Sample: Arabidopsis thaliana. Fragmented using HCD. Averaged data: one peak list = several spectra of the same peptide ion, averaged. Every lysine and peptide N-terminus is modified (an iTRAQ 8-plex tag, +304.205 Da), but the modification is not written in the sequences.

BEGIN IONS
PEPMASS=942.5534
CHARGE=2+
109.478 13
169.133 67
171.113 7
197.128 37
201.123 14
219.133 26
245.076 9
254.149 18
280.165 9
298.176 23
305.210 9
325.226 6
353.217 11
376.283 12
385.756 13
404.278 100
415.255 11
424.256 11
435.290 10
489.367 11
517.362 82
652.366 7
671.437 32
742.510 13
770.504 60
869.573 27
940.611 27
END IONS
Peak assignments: 219.133 y2 +TV | 415.255 y4 +PV | 404.278 b1 +V | 517.362 b2 +L | 671.437 b4 +PG | 770.504 b5 +V | 869.573 b6 +V | 940.611 b7 +A | 201.123 y2-H2O | 376.283 a1 | 489.367 a2 | 742.510 a5 | 169.133 internal PV-CO | 171.113 internal VA | 197.128 internal PV | 245.076 internal DE | 254.149 internal PGV | 280.165 internal TPV-H2O | 298.176 internal TPV | 353.217 internal PGVV | 424.256 internal PGVVA | 305.210 tag ion
Ranked matches:
  VLPGVVALDEATPVTV - 0.99
Mods: only the fixed ones; Molecular formula: C79[13C]7H146N19[15N]O26; Theoretical neutral mass: 1883.0922 Da; Share of listed intensity explained: 93%; Bonds covered: 8 of 15; Organism: Arabidopsis thaliana; Stretches of unproven order: P3-G4, L8-T12, P13-V14, T15-V16